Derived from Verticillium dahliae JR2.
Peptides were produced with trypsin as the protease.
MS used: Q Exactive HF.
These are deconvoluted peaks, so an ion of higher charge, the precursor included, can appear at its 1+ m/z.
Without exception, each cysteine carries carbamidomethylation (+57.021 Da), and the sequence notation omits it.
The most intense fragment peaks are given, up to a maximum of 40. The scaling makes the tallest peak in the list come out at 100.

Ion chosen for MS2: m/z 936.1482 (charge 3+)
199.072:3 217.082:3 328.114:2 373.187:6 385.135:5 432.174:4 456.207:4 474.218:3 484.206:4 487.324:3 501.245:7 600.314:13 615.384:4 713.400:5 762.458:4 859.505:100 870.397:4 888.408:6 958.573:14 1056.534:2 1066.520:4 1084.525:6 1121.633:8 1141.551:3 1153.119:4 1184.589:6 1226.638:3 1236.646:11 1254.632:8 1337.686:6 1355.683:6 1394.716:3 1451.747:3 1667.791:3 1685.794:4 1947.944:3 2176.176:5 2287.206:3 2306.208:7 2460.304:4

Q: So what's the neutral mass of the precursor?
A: Neutral mass: 2805.423 Da; formula: (m/z − 1.00728) × 3.

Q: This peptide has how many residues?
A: 26 amino acid residues.

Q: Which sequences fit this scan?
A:
* ESEGVETRPVGLTGGTDYVPFQQVIK, probability 99%

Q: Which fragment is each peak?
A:
199.072,b2-H2O
217.082,b2
328.114,b3-H2O
373.187,int. PFQ
385.135,b4-H2O
484.206,b5-H2O
487.324,y4
501.245,int. PFQQ
600.314,int. PFQQV
615.384,y5
713.400,int. PFQQVI
762.458,y6
859.505,y7
870.397,b8-H2O
888.408,b8
958.573,y8
1056.534,a10
1066.520,b10-H2O
1084.525,b10
1121.633,y9
1141.551,b11
1153.119,y21 2+
1226.638,a12
1254.632,b12
1355.683,b13
1394.716,y12
1451.747,y13
1667.791,b17-H2O
1685.794,b17
1947.944,b19
2176.176,y20
2287.206,y21-H2O